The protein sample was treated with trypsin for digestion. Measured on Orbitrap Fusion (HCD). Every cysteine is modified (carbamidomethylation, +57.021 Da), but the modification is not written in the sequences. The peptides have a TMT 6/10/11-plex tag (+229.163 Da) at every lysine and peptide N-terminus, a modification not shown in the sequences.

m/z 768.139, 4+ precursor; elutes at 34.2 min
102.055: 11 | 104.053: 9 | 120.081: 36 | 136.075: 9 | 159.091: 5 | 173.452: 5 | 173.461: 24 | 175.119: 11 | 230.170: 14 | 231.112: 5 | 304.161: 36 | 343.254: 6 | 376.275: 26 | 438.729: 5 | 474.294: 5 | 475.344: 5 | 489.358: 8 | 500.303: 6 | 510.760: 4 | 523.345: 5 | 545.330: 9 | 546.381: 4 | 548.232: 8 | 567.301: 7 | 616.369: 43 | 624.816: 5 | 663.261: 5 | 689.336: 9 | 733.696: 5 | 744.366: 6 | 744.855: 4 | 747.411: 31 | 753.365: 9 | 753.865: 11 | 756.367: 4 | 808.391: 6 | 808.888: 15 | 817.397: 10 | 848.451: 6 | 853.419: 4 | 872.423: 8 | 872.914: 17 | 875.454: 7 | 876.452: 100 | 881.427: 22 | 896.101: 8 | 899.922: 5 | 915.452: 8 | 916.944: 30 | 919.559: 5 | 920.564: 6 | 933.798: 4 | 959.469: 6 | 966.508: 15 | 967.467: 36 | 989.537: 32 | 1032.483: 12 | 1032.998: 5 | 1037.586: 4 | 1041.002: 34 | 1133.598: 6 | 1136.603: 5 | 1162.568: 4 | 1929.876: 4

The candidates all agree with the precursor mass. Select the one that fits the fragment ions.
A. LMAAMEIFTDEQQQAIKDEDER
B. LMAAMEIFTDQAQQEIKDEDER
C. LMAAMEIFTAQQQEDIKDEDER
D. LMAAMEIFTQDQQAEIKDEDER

C, i.e. LMAAMEIFTAQQQEDIKDEDER.

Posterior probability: 99%
Ions assigned: 102.06 -> imm(E), 104.05 -> imm(M), 120.08 -> imm(F), 175.12 -> y1, 230.17 -> tag ion, 304.16 -> y2, 343.25 -> b1, 474.29 -> b2, 510.76 -> y6^2, 545.33 -> b3, 548.23 -> y4, 567.30 -> y7^2, 616.37 -> b4, 624.82 -> y8^2, 663.26 -> y5, 689.34 -> y9^2, 744.37 -> y10-H2O^2, 744.86 -> y10-NH3^2, 747.41 -> b5, 753.37 -> y10^2, 753.87 -> y10^2+i, 808.39 -> y11-H2O^2, 808.89 -> y11-NH3^2, 817.40 -> y11^2, 848.45 -> a6, 872.42 -> y12-H2O^2, 872.91 -> y12-NH3^2, 876.45 -> b6, 881.43 -> y12^2, 916.94 -> y13^2, 967.47 -> y14^2, 989.54 -> b7, 1032.48 -> y15-NH3^2, 1041.00 -> y15^2, 1133.60 -> y7, 1136.60 -> b8